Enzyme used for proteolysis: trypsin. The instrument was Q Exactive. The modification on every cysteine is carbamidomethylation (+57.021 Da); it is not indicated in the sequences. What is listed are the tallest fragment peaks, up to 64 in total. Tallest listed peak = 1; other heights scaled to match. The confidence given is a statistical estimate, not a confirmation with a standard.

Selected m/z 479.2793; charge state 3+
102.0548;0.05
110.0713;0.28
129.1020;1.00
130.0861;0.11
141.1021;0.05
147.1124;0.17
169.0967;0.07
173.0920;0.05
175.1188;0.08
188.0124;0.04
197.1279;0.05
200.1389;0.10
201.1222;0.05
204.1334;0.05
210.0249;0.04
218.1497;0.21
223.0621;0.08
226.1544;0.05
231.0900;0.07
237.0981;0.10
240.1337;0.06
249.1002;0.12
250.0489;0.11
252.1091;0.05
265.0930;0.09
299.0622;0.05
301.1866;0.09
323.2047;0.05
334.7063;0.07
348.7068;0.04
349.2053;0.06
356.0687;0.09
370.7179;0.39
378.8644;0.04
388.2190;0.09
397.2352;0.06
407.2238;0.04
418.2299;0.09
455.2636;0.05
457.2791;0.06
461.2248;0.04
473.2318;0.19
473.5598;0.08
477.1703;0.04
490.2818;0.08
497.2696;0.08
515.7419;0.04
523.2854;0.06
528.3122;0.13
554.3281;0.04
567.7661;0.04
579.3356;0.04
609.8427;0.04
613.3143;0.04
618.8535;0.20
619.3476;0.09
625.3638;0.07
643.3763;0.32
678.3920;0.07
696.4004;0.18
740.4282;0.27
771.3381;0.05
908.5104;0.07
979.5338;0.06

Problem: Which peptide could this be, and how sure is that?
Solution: AKKEAPAPPKAEAK
ID confidence: very strong

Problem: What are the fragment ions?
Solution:
- y1-H2O, 129.1020
- y7²⁺, 370.7179
- y6, 643.3763
- y7, 740.4282
- y2, 218.1497
- y12²⁺, 618.8535
- b7, 696.4004
- y1, 147.1124
- b5, 528.3122
- y1-NH3, 130.0861
- b2, 200.1389
- y4, 418.2299
- b8-H2O²⁺, 388.2190
- y10²⁺, 490.2818
- internal PKAEA, 497.2696
- b7-H2O, 678.3920
- y9, 908.5104
- internal AP, 169.0967
- b6, 625.3638
- internal APA, 240.1337
- b8²⁺, 397.2352
- b4, 457.2791
- internal PPKAE, 523.2854
- internal PPK, 323.2047
- internal AP-CO, 141.1021
- y2-NH3, 201.1222
- internal PK, 226.1544
- immonium E, 102.0548
- b12²⁺, 609.8427
- b7²⁺, 348.7068

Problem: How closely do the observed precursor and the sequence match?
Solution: The mass error is -2.4 ppm, as the calculated m/z is 479.2804.

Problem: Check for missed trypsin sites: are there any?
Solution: The enzyme failed to cut after K2, K3 and K10, giving a count of 3.

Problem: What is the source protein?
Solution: Large ribosomal subunit protein uL23 (RPL23A, P62750, Homo sapiens), residues 5 to 18.